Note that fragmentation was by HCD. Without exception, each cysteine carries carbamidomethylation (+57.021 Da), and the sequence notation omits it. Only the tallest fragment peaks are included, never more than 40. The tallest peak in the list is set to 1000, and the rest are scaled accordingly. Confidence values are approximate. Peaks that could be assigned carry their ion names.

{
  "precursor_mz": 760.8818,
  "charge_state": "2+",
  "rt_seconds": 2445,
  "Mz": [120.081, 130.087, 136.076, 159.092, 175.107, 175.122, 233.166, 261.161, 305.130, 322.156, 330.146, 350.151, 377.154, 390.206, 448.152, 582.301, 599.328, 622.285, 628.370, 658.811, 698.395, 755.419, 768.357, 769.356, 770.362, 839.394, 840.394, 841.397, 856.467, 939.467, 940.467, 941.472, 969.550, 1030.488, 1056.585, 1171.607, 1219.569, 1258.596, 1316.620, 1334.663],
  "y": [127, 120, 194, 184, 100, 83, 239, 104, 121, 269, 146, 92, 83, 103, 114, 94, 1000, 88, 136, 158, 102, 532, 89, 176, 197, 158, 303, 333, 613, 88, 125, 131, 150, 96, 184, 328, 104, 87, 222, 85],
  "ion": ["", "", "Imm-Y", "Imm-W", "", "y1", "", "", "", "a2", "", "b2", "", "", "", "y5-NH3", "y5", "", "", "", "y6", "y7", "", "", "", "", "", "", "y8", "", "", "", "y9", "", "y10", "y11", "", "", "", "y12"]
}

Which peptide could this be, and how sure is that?
1. WYDSLTGVPAQQR, probability 0.99

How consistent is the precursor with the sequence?
Since the calculated m/z is 760.8782, the error works out to +4.7 ppm.

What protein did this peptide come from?
Rhophilin-1 (RHPN1, Q8TCX5), residues 195 to 207.

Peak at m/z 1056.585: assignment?
The signal at m/z 1056.585 corresponds to y10, namely the last 10 residues (SLTGVPAQQR), charge 1+.

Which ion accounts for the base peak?
m/z 599.328 represents y5, namely the last 5 residues (PAQQR), charge 1+.